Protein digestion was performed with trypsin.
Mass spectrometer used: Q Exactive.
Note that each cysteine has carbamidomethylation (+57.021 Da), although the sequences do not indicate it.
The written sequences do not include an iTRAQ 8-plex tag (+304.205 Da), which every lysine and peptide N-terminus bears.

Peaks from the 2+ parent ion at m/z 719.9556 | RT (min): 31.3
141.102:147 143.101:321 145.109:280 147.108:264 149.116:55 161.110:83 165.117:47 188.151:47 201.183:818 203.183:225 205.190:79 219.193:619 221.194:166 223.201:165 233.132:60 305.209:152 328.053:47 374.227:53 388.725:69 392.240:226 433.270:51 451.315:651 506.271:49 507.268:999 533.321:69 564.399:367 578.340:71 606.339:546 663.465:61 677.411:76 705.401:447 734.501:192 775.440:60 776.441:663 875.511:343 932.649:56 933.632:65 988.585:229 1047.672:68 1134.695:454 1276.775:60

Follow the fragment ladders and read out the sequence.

Precursor m/z = 719.9556, charge = 2+, neutral mass = 1437.897 Da.

The y ladder begins at 19.018 (water plus a proton) and is read from the C-terminus:
y1 451.315: +432.297 = K(+304.21)
y2 564.399: +113.084 = L/I
y3 663.465: +99.066 = V
y4 734.501: +71.036 = A
y6 932.649: +198.148 = possibly V + V
y7 1047.672: +115.023 = D
Intact peptide (MH+) less the final y ion: 391.23 = S with the terminal +304.21

The b ladder begins at 1.007 (a proton) and is read from the N-terminus:
b1 392.240: +391.233 = S with the terminal +304.21
b2 507.268: +115.028 = D
b3 606.339: +99.071 = V
b4 705.401: +99.062 = V
b5 776.441: +71.040 = A
b6 875.511: +99.070 = V
b7 988.585: +113.074 = L/I
From the last b ion up to MH+ less water: 432.31 = K(+304.21)

Record: peptide SDVVAVLK, matched; mass 1437.902 Da, calculated. The masses do not tell L from I, so that choice is not read from the ladders.

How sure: 0.99
Assignments: 451.315 -> y1 +K, 564.399 -> y2 +L, 663.465 -> y3 +V, 734.501 -> y4 +A, 932.649 -> y6 +VV, 1047.672 -> y7 +D, 392.240 -> b1 +S, 507.268 -> b2 +D, 606.339 -> b3 +V, 705.401 -> b4 +V, 776.441 -> b5 +A, 875.511 -> b6 +V, 988.585 -> b7 +L, 578.340 -> a3, 677.411 -> a4, 305.209 -> cleaved tag